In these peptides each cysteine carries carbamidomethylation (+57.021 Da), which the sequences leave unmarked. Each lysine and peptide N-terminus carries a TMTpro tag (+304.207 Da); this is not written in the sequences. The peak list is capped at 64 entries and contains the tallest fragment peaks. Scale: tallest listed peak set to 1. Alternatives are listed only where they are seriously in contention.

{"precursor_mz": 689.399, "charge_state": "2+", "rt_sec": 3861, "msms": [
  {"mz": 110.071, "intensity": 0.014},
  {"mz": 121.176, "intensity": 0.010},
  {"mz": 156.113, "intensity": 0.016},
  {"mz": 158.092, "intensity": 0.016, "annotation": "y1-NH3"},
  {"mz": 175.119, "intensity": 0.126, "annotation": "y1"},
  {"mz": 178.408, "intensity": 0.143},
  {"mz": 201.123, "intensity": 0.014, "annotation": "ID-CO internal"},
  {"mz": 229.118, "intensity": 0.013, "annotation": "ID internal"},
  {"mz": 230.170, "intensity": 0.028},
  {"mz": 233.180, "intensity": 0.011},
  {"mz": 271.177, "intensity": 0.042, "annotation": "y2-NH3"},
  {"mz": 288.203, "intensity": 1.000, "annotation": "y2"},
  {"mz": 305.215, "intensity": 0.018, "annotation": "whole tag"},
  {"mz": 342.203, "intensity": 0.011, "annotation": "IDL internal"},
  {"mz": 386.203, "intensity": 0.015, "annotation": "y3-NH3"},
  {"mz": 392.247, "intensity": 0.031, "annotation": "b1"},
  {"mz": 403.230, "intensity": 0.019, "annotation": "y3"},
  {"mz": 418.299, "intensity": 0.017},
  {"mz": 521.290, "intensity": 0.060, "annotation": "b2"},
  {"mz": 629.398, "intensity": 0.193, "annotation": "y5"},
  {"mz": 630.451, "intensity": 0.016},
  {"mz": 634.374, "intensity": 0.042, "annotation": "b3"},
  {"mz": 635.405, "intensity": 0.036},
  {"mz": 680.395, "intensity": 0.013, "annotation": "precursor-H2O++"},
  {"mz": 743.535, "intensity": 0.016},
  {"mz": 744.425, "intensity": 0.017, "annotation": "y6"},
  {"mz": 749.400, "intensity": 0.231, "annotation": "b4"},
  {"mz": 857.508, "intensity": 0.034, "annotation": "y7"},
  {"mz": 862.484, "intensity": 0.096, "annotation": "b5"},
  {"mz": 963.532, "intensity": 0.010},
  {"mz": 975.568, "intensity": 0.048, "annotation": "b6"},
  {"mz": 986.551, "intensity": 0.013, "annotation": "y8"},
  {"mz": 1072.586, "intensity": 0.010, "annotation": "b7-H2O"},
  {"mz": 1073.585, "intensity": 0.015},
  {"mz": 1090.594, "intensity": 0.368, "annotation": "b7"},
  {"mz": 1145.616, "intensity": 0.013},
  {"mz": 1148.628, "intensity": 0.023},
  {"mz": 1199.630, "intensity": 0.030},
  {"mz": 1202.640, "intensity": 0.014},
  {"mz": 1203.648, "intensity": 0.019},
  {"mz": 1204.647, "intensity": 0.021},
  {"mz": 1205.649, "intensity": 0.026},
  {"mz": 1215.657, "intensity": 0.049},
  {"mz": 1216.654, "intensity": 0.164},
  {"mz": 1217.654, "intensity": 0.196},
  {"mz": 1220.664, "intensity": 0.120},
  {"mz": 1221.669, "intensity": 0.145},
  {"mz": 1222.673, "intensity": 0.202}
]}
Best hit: SEIDLLDIR
How sure: almost certain, 99%
Competing matches: none found
Modifications: only the fixed ones; Chemical formula: C54[13C]7H105N13[15N]2O20; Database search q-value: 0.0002; Observed mass: 1376.783 Da

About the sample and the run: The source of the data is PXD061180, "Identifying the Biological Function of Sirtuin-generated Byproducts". Taxonomy: Homo sapiens. Experimental condition: strain: HCT116; material: cell lysate; extract: soluble fraction after 48-58 °C heat gradient; multiplexed treatments: water control, O-acetyl-ADP-ribose, ADP-ribose, nicotinamide, NAD, AMP (1 mM each). Proteins were digested with trypsin. Fragmentation was carried out by HCD, with Orbitrap Fusion Lumos as the instrument.